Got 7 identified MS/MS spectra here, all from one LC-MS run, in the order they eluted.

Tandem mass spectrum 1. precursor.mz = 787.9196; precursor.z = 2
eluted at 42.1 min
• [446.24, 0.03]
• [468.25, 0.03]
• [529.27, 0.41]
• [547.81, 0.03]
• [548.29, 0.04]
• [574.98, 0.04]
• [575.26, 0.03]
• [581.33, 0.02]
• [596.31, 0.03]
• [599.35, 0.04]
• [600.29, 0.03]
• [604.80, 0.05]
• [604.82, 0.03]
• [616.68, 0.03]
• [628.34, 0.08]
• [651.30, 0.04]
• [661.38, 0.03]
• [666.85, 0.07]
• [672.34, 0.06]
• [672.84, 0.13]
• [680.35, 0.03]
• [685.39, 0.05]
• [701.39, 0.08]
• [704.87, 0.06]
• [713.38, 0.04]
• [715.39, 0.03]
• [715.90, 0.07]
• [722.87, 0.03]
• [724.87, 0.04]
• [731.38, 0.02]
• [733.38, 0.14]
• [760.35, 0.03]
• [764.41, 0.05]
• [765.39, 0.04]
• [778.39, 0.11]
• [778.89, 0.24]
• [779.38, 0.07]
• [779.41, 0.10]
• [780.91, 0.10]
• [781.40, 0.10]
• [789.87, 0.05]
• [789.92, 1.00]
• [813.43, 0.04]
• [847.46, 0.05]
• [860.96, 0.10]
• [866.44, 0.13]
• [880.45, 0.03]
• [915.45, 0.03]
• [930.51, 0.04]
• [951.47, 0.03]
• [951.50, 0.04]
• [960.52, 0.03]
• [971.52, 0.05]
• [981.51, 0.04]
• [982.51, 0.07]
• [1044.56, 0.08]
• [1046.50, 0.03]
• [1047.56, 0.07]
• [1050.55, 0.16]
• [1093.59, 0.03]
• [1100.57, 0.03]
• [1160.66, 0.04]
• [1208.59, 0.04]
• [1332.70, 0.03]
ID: LEGDLSLADKDVTAK
How sure: good, 90%
Lower-ranked matches: none close
Elemental formula: C67H115N17O26
Mass error: +3.0 ppm
Residues whose order the peaks leave open: G3-D4, A8-D9, K10-K15
Ions assigned: 661.38 -> y6; 847.46 -> y8; 960.52 -> y9; 1047.56 -> y10; 1160.66 -> y11; 1332.70 -> y13; 666.85 -> y13^2; 731.38 -> y14^2; 722.87 -> y14-17^2; 781.40 -> b8-18; 779.41 -> p-17^2

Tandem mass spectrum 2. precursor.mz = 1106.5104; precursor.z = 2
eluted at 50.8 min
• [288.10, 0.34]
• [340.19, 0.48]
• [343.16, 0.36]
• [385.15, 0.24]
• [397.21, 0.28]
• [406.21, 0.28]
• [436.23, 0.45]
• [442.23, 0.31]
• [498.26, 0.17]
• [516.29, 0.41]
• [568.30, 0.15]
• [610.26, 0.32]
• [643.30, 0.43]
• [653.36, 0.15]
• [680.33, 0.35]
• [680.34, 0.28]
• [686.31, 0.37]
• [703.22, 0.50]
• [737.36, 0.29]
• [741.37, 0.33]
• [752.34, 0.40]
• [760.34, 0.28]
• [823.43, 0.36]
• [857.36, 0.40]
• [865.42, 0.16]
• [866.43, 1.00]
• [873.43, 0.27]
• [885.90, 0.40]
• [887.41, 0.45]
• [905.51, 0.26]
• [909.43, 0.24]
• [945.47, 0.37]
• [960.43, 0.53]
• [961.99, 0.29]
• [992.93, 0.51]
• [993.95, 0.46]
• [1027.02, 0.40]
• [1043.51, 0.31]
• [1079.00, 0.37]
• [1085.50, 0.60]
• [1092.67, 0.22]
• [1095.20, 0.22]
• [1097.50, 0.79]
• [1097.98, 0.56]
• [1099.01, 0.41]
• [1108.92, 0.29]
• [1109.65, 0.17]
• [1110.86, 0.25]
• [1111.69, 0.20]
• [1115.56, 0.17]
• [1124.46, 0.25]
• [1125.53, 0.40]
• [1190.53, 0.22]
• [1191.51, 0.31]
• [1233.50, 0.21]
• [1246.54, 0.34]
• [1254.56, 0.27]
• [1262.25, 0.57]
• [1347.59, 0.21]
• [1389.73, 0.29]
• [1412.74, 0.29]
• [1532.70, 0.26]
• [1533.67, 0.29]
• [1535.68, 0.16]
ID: GGLDVTHGQTGTESVYC(+71.04)NFR
How sure: good, 90%
Lower-ranked matches: none close
Elemental formula: C93H142N28O33S
Mass error: +2.2 ppm
Residues whose order the peaks leave open: G1-L3, T6-H7, G11-C17, N18-R20
Ions assigned: 436.23 -> y3; 1246.54 -> y10; 1347.59 -> y11; 1532.70 -> y13; 885.90 -> y15^2; 992.93 -> y17^2; 343.16 -> b4; 442.23 -> b5; 680.34 -> b7; 737.36 -> b8; 865.42 -> b9; 1097.50 -> p-18^2; 1097.98 -> p-17^2

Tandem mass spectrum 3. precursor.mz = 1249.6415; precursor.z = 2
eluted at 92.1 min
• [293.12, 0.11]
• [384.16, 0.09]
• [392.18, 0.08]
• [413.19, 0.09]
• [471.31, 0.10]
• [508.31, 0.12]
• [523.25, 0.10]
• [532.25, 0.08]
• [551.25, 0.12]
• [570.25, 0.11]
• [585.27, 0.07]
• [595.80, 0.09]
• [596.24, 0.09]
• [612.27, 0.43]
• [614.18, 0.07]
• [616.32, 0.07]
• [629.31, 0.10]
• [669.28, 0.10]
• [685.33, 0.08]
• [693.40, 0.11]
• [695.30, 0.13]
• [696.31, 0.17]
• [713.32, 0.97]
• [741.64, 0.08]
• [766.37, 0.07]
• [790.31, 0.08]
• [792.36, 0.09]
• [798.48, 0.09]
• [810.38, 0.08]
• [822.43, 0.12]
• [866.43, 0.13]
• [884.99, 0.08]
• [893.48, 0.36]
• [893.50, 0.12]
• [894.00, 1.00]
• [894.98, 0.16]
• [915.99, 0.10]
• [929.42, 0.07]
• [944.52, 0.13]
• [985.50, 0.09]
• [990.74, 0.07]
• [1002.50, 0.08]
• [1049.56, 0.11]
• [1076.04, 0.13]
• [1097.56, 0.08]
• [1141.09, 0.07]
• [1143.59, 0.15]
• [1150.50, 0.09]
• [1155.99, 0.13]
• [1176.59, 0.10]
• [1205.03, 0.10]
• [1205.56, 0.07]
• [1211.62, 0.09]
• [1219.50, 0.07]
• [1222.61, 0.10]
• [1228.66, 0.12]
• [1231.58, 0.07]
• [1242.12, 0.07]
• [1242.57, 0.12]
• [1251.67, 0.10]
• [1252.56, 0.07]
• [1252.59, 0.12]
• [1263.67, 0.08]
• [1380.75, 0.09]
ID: GYYEVTPPTLVQTQVEGGATLFK
How sure: good, 90%
Lower-ranked matches: none close
Elemental formula: C115H176N26O36
Mass error: -2.2 ppm
Residues whose order the peaks leave open: G1-Y3, E4-V5, P8-T13, Q14-V15, G17-A19, T20-K23
Ions assigned: 508.31 -> y4; 693.40 -> y7; 822.43 -> y8; 1049.56 -> y10; 893.48 -> y17^2; 384.16 -> b3; 612.27 -> b5; 713.32 -> b6; 810.38 -> b7; 884.99 -> y17-17^2; 695.30 -> b6-18; 792.36 -> b7-18

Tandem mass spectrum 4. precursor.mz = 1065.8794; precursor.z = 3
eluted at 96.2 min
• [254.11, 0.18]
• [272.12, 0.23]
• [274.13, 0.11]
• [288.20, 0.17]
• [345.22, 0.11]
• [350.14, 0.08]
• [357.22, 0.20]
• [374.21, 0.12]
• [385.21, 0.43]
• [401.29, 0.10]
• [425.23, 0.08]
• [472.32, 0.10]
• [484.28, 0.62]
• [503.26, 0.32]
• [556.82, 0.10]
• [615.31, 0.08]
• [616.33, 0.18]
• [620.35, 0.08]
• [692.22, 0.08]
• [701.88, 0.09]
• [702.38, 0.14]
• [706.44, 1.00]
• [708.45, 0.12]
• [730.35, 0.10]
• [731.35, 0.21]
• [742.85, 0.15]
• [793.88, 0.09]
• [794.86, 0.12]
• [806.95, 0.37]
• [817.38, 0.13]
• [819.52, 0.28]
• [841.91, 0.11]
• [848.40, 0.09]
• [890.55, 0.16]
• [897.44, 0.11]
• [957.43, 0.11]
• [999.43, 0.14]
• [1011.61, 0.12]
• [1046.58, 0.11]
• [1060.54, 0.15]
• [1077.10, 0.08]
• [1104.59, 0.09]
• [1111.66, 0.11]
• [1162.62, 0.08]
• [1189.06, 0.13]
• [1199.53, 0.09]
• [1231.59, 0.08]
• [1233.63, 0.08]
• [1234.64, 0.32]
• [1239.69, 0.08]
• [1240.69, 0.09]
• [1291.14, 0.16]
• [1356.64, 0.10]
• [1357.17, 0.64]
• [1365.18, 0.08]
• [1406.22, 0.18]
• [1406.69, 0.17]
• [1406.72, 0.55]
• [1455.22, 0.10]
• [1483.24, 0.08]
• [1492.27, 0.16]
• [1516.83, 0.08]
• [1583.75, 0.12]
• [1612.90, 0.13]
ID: TTGIVMDSGDGVTHIVPIYEGYALPHAILR
How sure: good, 90%
Lower-ranked matches: none close
Elemental formula: C144H227N37O43S
Mass error: -8.5 ppm
Residues whose order the peaks leave open: T1-I15, P17-I18, E20-Y22, P25-H26, L29-R30
Ions assigned: 288.20 -> y2; 401.29 -> y3; 472.32 -> y4; 706.44 -> y6; 819.52 -> y7; 890.55 -> y8; 1239.69 -> y11; 620.35 -> y11^2; 701.88 -> y12^2; 1612.90 -> y14; 806.95 -> y14^2; 742.85 -> b15^2; 1583.75 -> b16; 897.44 -> b18^2; 1189.06 -> b23^2; 272.12 -> internal DGV; 374.21 -> internal PIY; 702.38 -> y12^2 iso1; 1240.69 -> y11 iso1

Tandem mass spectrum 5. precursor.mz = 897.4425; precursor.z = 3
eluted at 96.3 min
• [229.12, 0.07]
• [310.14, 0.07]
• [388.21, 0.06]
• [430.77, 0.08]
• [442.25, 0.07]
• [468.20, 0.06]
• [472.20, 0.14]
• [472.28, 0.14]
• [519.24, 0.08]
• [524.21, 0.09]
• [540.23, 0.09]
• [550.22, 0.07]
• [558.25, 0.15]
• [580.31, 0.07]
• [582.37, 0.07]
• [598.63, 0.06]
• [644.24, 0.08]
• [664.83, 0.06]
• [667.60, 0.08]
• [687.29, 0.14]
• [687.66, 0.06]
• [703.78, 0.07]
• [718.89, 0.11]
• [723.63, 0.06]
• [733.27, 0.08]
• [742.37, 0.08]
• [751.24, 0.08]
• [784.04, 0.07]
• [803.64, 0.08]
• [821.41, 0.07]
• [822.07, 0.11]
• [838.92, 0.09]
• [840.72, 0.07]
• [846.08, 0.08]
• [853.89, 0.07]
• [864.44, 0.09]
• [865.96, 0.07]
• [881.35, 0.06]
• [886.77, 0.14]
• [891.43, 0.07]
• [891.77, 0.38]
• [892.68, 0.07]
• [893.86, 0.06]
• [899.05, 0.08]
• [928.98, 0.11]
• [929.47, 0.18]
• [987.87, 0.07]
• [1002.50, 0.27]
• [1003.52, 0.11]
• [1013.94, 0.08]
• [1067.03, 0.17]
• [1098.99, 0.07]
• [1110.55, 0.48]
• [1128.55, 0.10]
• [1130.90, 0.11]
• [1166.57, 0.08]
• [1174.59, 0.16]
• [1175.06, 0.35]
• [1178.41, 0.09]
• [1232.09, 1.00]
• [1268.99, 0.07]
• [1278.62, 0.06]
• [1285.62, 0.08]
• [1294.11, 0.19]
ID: NIDQSEFEGFSFVNSEFLKPEVK
How sure: good, 90%
Lower-ranked matches: none close
Elemental formula: C123H180N28O40
Mass error: +5.4 ppm
Residues whose order the peaks leave open: N1-I2, G9-S11, F12-E16, F17-K19, P20-K23
Ions assigned: 472.28 -> y4; 430.77 -> y7^2; 718.89 -> y12^2; 864.44 -> y15^2; 928.98 -> y16^2; 1002.50 -> y17^2; 1067.03 -> y18^2; 1110.55 -> y19^2; 1174.59 -> y20^2; 1232.09 -> y21^2; 558.25 -> b5; 687.29 -> b6; 582.37 -> y5-18; 540.23 -> b5-18; 891.43 -> p-18^3; 891.77 -> p-17^3

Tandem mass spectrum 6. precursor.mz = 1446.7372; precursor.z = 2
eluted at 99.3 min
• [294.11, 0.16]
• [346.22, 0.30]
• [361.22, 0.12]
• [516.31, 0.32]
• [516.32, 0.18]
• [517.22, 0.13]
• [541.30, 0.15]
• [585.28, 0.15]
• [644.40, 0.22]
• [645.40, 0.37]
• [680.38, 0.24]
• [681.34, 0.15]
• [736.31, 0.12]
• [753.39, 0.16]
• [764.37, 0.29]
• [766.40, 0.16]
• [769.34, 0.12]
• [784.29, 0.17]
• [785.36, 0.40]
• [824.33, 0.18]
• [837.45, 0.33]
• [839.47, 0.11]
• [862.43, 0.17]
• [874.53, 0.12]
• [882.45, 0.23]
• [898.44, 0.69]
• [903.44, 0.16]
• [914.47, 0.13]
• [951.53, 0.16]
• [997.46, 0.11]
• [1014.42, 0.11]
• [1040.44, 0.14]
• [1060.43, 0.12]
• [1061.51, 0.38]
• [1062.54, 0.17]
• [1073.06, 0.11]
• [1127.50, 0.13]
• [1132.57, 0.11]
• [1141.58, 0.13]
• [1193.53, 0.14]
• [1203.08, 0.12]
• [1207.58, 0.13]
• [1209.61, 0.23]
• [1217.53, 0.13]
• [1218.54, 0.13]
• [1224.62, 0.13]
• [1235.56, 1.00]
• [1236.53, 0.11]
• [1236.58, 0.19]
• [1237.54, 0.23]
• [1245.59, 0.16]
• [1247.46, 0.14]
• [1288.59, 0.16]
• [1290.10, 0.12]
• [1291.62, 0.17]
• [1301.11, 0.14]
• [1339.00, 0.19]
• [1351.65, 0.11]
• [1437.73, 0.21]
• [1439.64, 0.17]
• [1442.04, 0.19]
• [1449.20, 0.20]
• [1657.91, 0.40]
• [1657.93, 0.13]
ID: EAILNDEIYC(+71.04)PPETAVLLASYAVQAK
How sure: good, 90%
Lower-ranked matches: none close
Elemental formula: C130H206N30O42S
Mass error: -1.0 ppm
Residues whose order the peaks leave open: E1-N5, D6-E7, P11-L18, S20-Y21, A22-K26
Ions assigned: 516.31 -> y5; 766.40 -> y7; 837.45 -> y8; 1657.91 -> y16; 541.30 -> b5; 785.36 -> b7; 898.44 -> b8; 1061.51 -> b9; 1235.56 -> b10; 1224.62 -> y22-18^2; 1217.53 -> b10-18; 1218.54 -> b10-17; 1437.73 -> p-18^2

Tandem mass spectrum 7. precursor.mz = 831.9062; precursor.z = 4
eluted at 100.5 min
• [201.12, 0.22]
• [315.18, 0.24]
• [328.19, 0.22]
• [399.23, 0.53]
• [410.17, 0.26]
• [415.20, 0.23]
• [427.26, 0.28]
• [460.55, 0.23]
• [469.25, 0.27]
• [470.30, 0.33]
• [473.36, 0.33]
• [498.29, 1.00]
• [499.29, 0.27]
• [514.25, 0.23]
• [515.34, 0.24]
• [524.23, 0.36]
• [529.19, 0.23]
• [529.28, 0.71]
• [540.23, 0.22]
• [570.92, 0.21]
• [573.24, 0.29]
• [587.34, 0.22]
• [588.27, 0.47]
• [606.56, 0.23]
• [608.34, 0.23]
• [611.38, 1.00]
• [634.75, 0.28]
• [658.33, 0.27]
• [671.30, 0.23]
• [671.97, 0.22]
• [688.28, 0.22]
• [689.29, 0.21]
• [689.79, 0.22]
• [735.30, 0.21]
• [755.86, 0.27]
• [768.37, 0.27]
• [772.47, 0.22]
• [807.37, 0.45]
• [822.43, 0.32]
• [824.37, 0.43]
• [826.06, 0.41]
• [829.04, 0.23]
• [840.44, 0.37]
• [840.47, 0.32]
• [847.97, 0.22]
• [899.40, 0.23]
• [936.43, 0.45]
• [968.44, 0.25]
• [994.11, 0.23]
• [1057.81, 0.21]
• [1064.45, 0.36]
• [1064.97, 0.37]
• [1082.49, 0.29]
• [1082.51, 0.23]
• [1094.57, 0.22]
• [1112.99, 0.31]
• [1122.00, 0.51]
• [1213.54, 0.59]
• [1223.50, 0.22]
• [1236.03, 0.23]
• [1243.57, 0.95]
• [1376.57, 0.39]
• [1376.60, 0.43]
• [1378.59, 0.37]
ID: VDIVAINDPFIDLNYM(+15.99)VYMFQYDSTHGK
How sure: good, 90%
Lower-ranked matches: none close
Elemental formula: C152H222N34O46S2
Mass error: +13.2 ppm
Residues whose order the peaks leave open: V1-I3, N7-D8, P9-I11, D12-V17, F20-Q21, Y22-D23, S24-K28
Ions assigned: 529.28 -> y5; 807.37 -> y7; 1082.49 -> y9; 1213.54 -> y10; 1376.60 -> y11; 1064.45 -> y17^2; 829.04 -> y20^3; 328.19 -> b3; 427.26 -> b4; 498.29 -> b5; 611.38 -> b6; 840.44 -> b8; 822.43 -> b8-18; 470.30 -> a5; 399.23 -> internal DIVA; 410.17 -> internal YM(+15.99)V; 573.24 -> internal YM(+15.99)VY

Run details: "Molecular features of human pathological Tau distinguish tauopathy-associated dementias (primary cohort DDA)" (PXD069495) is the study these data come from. The material is from Homo sapiens. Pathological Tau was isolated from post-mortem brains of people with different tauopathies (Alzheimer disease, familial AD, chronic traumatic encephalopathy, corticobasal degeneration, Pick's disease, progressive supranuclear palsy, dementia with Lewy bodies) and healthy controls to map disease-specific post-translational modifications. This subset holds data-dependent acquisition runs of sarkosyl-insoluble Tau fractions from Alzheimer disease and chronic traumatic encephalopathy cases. Proteins were subjected to digestion with trypsin. The experiment used timsTOF Pro as its mass spectrometer.